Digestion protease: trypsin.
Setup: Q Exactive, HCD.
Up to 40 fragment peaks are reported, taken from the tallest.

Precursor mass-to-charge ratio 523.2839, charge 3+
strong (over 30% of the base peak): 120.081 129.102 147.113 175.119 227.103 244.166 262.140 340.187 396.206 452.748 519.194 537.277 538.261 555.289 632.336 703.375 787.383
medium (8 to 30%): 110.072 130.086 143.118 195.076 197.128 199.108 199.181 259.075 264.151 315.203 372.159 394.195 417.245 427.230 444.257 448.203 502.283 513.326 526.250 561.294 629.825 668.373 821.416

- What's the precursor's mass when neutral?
  1566.830 Da. Working: subtract the proton mass 1.00728 from the m/z, then multiply by 3.

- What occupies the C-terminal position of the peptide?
  K, that is, lysine.

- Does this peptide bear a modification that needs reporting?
  Modifications to report: none.

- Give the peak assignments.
  129.10 y1-H2O+ | 130.09 y1-NH3+ | 147.11 y1+ | 262.14 y2+ | 340.19 int(LPE) | 394.20 y7++ | 427.23 b4+ | 448.20 y4+ | 526.25 int(PELAD) | 537.28 b5-H2O+ | 538.26 b5-NH3+ | 555.29 b5+ | 668.37 b6+ | 787.38 y7+

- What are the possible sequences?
  #1 QLANQILPELADDK - 99%

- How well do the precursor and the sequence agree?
  theoretical_mz=523.2824; error=+2.9 ppm.

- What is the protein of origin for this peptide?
  Glucose-6-phosphate isomerase (pgi, B6ELK8), residues 516 to 529.